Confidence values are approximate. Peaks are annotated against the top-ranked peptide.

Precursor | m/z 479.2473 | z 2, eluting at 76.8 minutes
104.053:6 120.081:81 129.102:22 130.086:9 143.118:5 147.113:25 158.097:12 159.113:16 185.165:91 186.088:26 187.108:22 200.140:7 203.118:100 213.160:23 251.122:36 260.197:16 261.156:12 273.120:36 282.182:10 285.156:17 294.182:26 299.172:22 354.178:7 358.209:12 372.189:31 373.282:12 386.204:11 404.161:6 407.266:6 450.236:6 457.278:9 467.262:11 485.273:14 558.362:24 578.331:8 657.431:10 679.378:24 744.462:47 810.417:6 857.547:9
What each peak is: 147.113 is y1+ | 294.182 is y2+ | 407.266 is y3+ | 261.156 is y4++ | 578.331 is y5+ | 679.378 is y6+ | 810.417 is y7+ | 129.102 is y1-H2O+ | 130.086 is y1-NH3+ | 251.122 is a2+ | 273.120 is int(TGN) | 285.156 is int(GNI) | 386.204 is int(TGNI) | 404.161 is int(MTGN) | 104.053 is imm. M | 120.081 is imm. F
Possible identities:
1. FMTGNIFK: 0.99
PTMs: none
Elemental formula: C45H68N10O11S
Theoretical neutral mass: 956.4790 Da
Precursor mass error: +1.1 ppm
Backbone bonds with an ion: 7 of 7
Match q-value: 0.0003
Neutral mass: 956.480 Da
Residues the ladder does not order: none
Probably co-isolated: VLSVGQIIK (2+, m/z 478.81): 213.160 is b2+ | 260.197 is y2+ | 373.282 is y3+ | 558.362 is y5+ | 657.431 is y6+ | 744.462 is y7+ | 857.547 is y8+

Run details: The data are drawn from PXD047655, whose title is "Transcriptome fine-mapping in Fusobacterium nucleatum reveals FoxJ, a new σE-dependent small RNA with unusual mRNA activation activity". Organism(s): Fusobacterium nucleatum subsp. nucleatum ATCC 23726. Conditions of this sample: strain: ATCC 23726; material: cells; genome: NZ_CP028109.1. Proteins were digested with trypsin. The spectra come from Orbitrap Fusion, and fragmentation was by HCD.